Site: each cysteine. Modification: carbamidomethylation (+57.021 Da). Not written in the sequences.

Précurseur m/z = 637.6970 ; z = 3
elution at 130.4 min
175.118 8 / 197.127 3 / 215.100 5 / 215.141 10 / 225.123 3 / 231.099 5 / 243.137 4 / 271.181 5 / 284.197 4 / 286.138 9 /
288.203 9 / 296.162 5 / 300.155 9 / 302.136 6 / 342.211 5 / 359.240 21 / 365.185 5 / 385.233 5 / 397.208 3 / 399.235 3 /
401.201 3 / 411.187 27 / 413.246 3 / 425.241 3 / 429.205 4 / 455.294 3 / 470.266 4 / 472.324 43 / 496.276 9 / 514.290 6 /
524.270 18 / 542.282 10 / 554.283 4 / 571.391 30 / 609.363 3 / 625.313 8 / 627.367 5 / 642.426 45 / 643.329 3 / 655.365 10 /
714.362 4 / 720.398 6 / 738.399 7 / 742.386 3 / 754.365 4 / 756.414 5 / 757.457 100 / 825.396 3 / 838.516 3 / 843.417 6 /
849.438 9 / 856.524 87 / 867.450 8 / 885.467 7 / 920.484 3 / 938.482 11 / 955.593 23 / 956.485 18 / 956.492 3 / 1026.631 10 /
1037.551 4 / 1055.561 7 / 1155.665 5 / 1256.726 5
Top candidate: ELADLLTEAVVDAVLAIR (prob. 99%)
Mods: none; Chemical formula: C85H147N21O28; Calculated mass: 1910.0724 Da; Mass error: -1.7 ppm; Intensity explained: 82%; Bond coverage: 14 of 17; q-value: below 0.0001; Measured neutral mass: 1910.069 Da; Order not shown by the fragments: E1-L2, A3-L5
Peak assignments: {"y1": 175.118, "y2": 288.203, "y3": 359.240, "y4": 472.324, "y5": 571.391, "y6": 642.426, "y7": 757.457, "y8": 856.524, "y9": 955.593, "y10": 1026.631, "y11": 1155.665, "y12": 1256.726, "b2": 243.137, "b5": 542.282, "b6": 655.365, "b7": 756.414, "b9": 956.492, "b10": 1055.561, "y2-NH3": 271.181, "y3-NH3": 342.211, "y4-NH3": 455.294, "y8-H2O": 838.516, "b2-H2O": 225.123, "b3-H2O": 296.162, "b4-H2O": 411.187, "b5-H2O": 524.270, "b7-H2O": 738.399, "b8-H2O": 867.450, "b9-H2O": 938.482, "b10-H2O": 1037.551, "a2": 215.141, "a5": 514.290, "a6": 627.367, "internal-TE": 231.099, "internal-AVL": 284.197, "internal-VDA": 286.138, "internal-LAD": 300.155, "internal-TEA": 302.136, "internal-TEAV": 401.201}

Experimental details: Organism: Cyprinus carpio. Sample details: material: skin mucus; treatment: non-exposed control; group: non-exposed control. Proteins were cut into peptides with trypsin. Instrument of acquisition: TripleTOF 5600.